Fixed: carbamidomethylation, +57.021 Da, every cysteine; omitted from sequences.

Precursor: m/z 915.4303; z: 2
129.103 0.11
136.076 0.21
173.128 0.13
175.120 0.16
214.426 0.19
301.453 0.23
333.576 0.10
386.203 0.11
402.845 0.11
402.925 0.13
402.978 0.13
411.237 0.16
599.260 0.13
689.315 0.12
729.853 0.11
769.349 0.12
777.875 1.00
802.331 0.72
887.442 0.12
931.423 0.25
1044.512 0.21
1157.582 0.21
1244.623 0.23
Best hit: DNENLSLLNQEQEQR
Probability: 90%
PTMs: none
Backbone bonds with an ion: 6 of 14
Source protein: Golgin A2 (GOLGA2, A0A0B8S078)
Location: 489-503
Protein's organism: Sus scrofa
Order not fixed by the main ion series: D1-L5, N9-Q10, E11-Q14
Fragment annotation: y7 (931.423); y10 (1244.623); y9 (1157.582); y8 (1044.512); y1 (175.120); b7-17 (769.349); y5 (689.315)

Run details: Biological source: Sus scrofa domesticus. Peptides were produced with trypsin as the protease. Tandem mass spectra were obtained on Q Exactive HF by means of HCD fragmentation.